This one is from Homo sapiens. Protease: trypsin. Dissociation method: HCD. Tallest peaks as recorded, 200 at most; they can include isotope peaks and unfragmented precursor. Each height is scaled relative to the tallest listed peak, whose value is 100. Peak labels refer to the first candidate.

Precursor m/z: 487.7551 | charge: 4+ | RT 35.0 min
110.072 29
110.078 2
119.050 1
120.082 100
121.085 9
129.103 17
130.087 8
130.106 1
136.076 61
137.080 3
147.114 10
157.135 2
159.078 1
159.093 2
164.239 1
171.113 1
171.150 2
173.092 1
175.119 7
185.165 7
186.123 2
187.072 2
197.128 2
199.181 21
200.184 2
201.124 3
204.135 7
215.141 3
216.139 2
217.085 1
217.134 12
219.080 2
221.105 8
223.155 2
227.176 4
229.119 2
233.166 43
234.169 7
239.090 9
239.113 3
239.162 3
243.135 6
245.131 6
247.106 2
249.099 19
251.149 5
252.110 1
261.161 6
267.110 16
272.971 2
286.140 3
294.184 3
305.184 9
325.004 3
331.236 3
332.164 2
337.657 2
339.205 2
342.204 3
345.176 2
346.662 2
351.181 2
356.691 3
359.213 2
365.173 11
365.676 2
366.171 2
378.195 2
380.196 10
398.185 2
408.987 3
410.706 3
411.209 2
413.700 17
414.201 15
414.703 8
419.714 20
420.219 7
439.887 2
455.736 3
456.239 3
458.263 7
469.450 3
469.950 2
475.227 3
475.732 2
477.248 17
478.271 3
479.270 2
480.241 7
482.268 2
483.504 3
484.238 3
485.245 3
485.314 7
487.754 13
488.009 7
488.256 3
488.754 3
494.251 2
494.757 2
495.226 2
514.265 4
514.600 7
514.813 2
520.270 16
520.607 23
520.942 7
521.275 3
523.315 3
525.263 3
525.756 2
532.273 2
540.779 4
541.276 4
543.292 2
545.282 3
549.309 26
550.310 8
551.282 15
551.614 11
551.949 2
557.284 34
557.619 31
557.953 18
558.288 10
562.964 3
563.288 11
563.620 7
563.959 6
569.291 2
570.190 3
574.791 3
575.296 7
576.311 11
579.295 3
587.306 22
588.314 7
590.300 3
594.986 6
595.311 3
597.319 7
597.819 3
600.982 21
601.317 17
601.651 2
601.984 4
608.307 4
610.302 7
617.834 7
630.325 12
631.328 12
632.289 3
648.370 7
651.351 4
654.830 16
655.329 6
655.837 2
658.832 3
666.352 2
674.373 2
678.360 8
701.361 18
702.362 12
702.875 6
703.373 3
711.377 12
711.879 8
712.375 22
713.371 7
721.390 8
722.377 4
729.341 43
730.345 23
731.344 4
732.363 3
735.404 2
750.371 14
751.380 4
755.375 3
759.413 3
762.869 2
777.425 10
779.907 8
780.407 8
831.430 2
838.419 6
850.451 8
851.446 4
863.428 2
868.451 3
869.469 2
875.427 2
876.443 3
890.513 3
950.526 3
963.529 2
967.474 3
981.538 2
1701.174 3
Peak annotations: {"147.11": "y1 +K", "204.14": "y2 +G", "305.18": "y3 +T", "543.29": "y5 +TH", "630.33": "y6 +S", "701.36": "y7 +A", "351.18": "y7^2+", "838.42": "y8 +H", "419.71": "y8^2+", "967.47": "y9 +E", "484.24": "y9^2+", "540.78": "y10^2+ +I", "597.32": "y11^2+ +L", "654.83": "y12^2+ +D", "711.38": "y13^2+ +L", "779.91": "y14^2+ +H", "520.27": "y14^3+", "563.29": "y15^3+ +Q[+0.9840]", "600.98": "y16^3+ +I", "261.16": "b2 +FI", "755.38": "b6", "378.20": "b6^2+", "868.45": "b7 +L", "981.54": "b8 +I", "129.10": "y1-H2O", "130.09": "y1-NH3", "186.12": "y2-H2O", "410.71": "y8-H2O^2+", "475.23": "y9-H2O^2+", "850.45": "b7-H2O", "963.53": "b8-H2O", "482.27": "b8-H2O^2+", "233.17": "a2", "483.50": "parent-NH3^4+", "487.75": "parent^4+", "342.20": "int(LDL)", "380.20": "int(IQ[+0.9840]H)", "495.23": "int(Q[+0.9840]HLD)", "110.07": "imm H", "120.08": "imm F", "121.09": "imm F isotope", "130.11": "y1-H2O isotope", "234.17": "a2 isotope", "411.21": "y8-H2O^2+ isotope", "420.22": "y8^2+ isotope", "475.73": "y9-H2O^2+ isotope", "488.01": "parent^4+ isotope", "488.26": "parent^4+ 2nd isotope", "520.61": "y14^3+ isotope", "520.94": "y14^3+ 2nd isotope", "521.28": "y14^3+ 3rd isotope", "541.28": "y10^2+ isotope", "563.62": "y15^3+ isotope", "563.96": "y15^3+ 2nd isotope", "597.82": "y11^2+ isotope", "601.32": "y16^3+ isotope", "601.65": "y16^3+ 2nd isotope", "601.98": "y16^3+ 3rd isotope", "655.33": "y12^2+ isotope", "702.36": "y7 isotope", "711.88": "y13^2+ isotope", "780.41": "y14^2+ isotope"}
Top candidate: FIQ[+0.9840]HLDLIEHASTHTGK 99%
Modified residues: deamidation on Q3
Matched intensity: 41%
Cleavages seen: 15 of 16
From protein: Zinc finger and SCAN domain-containing protein 26 (ZSCAN26, Q16670)
Organism: Homo sapiens
Observed mass: 1946.991 Da